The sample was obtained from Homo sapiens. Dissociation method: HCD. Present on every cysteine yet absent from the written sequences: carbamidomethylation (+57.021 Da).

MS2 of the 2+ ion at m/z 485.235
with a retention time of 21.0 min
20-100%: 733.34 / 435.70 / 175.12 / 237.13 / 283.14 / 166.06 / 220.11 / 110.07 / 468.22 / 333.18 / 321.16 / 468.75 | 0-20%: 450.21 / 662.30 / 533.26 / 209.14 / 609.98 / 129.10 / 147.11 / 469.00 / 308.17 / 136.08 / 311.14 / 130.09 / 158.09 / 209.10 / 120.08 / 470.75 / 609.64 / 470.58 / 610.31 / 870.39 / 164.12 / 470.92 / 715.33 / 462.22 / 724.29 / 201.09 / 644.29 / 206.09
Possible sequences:
  VHAEAEGEK (very strong)
Formula: C40H64N12O16
Explained intensity: 53%
Cleavages seen: 7 of 8
From protein: Interferon-induced protein with tetratricopeptide repeats 5 (IFIT5, Q13325)
Protein positions: 228-236
Taxon: Homo sapiens
Measured neutral mass: 968.455 Da
Assignments: 110.07 imm H, 129.10 y1-H2O, 130.09 y1-NH3, 147.11 y1, 201.09 internal AE, 209.10 internal HA, 209.14 a2, 237.13 b2, 308.17 b3, 333.18 y3, 435.70 y8 2+, 462.22 y4, 533.26 y5, 644.29 y6-H2O, 662.30 y6, 715.33 y7-H2O, 733.34 y7, 870.39 y8